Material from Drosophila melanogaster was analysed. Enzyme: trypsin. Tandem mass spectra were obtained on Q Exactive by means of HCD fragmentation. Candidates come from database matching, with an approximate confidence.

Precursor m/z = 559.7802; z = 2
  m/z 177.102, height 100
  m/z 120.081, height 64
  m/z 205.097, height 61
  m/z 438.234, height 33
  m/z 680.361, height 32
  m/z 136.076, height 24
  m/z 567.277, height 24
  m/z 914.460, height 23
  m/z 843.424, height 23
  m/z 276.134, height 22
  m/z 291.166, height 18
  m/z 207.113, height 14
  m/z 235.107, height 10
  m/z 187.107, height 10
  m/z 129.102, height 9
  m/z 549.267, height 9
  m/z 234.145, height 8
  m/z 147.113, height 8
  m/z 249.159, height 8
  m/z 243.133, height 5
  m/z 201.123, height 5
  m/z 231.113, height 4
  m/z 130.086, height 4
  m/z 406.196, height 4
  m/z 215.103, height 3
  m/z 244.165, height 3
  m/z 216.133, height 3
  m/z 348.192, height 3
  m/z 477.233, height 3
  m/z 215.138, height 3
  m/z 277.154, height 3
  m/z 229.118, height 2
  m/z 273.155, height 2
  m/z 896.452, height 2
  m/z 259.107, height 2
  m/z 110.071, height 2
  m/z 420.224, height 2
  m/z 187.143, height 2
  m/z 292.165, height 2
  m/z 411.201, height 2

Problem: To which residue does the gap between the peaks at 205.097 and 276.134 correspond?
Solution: The interval measures 71.037 and matches alanine (A), residue mass 71.037.

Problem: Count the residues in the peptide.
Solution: 10 residues long.

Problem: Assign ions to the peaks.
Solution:
mz,ion
147.113,y1 +K
234.145,y2 +S
291.166,y3 +G
438.234,y4 +F
567.277,y5 +E
680.361,y6 +I
843.424,y7 +Y
914.460,y8 +A
205.097,b2 +GF
276.134,b3 +A
129.102,y1-H2O
130.086,y1-NH3
216.133,y2-H2O
273.155,y3-H2O
420.224,y4-H2O
549.267,y5-H2O
896.452,y8-H2O
177.102,a2
207.113,internal-AY-CO
215.138,internal-IE-CO
235.107,internal-AY
243.133,internal-IE
249.159,internal-YI-CO
277.154,internal-YI
348.192,internal-AYI
406.196,internal-YIE
477.233,internal-AYIE
120.081,Imm-F
136.076,Imm-Y

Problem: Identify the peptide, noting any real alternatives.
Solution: GFAYIEFGSK 0.99